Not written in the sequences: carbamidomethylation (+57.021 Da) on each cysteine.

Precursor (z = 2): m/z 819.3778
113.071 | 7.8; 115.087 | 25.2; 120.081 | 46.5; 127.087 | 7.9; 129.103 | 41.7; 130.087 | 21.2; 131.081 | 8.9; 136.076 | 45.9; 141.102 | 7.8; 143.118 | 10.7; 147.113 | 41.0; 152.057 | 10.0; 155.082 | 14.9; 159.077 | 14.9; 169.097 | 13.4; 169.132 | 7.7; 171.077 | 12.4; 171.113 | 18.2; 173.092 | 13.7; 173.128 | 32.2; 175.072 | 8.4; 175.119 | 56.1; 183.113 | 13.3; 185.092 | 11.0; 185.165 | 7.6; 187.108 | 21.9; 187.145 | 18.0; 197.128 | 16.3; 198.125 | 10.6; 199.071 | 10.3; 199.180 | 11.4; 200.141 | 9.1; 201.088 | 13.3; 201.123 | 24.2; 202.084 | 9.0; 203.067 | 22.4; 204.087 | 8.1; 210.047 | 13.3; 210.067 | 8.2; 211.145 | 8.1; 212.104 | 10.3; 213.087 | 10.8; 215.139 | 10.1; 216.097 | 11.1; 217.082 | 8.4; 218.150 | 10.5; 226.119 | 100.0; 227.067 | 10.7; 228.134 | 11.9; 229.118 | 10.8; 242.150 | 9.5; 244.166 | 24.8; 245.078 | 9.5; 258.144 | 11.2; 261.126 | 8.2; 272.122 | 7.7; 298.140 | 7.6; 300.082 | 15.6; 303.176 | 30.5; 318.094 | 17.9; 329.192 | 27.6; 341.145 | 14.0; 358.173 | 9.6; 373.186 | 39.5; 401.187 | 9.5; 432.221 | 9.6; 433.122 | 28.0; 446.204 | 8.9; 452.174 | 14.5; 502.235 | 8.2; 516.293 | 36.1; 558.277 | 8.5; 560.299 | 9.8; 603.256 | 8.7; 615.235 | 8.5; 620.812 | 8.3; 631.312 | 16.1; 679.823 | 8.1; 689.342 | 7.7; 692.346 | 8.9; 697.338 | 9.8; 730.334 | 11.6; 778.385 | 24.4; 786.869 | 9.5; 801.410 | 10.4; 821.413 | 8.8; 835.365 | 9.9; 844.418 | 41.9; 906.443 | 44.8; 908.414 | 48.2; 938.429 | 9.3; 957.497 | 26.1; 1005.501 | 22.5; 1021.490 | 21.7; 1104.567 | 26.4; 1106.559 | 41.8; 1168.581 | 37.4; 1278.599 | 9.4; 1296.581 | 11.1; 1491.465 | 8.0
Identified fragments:
- 175.12: y1
- 303.18: y2
- 432.22: y3
- 692.35: y5
- 908.41: y7
- 1021.49: y8
- 1168.58: y9
- 697.34: y11(2+)
- 245.08: b2
- 730.33: b6
- 844.42: y7-CH4SO
- 446.20: y7-NH3(2+)
- 957.50: y8-CH4SO
- 1104.57: y9-CH4SO
- 1278.60: y10-H2O
- 227.07: b2-H2O
- 452.17: b4-H2O
- 217.08: a2
- 120.08: imm. F
Shortlist:
1. EDPQFISEM(ox)IEQR [0.99]
Formula: C69H108N18O26S; Monoisotopic mass: 1636.7403 Da; Error: +0.5 ppm; Bond coverage: 8 of 12; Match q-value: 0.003; Neutral mass: 1636.741 Da; Order not shown by the fragments: E1-D2, P3-Q4, S7-E8, M9-I10

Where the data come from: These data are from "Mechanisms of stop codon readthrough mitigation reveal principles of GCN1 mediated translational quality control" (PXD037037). The study's record names Caenorhabditis elegans and Homo sapiens. Peptides were produced with trypsin as the protease. Run on Q Exactive HF, fragmented with HCD.